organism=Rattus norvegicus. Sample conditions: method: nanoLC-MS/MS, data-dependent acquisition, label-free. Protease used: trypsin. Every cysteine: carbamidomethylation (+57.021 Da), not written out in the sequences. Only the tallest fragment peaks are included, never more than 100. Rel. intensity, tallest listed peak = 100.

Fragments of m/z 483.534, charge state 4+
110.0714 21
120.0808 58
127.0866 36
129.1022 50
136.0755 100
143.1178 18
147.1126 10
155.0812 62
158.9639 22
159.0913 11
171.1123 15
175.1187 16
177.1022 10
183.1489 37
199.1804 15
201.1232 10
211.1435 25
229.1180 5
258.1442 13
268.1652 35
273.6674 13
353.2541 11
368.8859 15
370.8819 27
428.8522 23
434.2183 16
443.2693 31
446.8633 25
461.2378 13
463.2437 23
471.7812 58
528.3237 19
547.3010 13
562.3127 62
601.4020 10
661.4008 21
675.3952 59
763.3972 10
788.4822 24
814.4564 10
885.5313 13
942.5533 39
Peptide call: VKDLYSGLIGPLIVCRK (0.99)
Modifications: only the fixed ones; Elemental formula: C88H151N23O23S; Calculated monoisotopic mass: 1930.1074 Da; Intensity explained: 65%; Bonds covered: 9 of 16; From protein: Ceruloplasmin (Cp, P13635); Order taken from the database: V1-G7, C15-R16
Fragment assignments: GP-CO internal (127.0866), y1-H2O (129.1022), imm(Y) (136.0755), GL-CO internal (143.1178), y1 (147.1126), GP internal (155.0812), GL internal (171.1123), DL-CO internal (201.1232), b2-NH3 (211.1435), DL internal (229.1180), SGL internal (258.1442), IGP internal (268.1652), y7++ (443.2693), y3 (463.2437), y8++ (471.7812), y9++ (528.3237), y4 (562.3127), y5 (675.3952), b7 (763.3972), y6 (788.4822), y7 (885.5313), y8 (942.5533)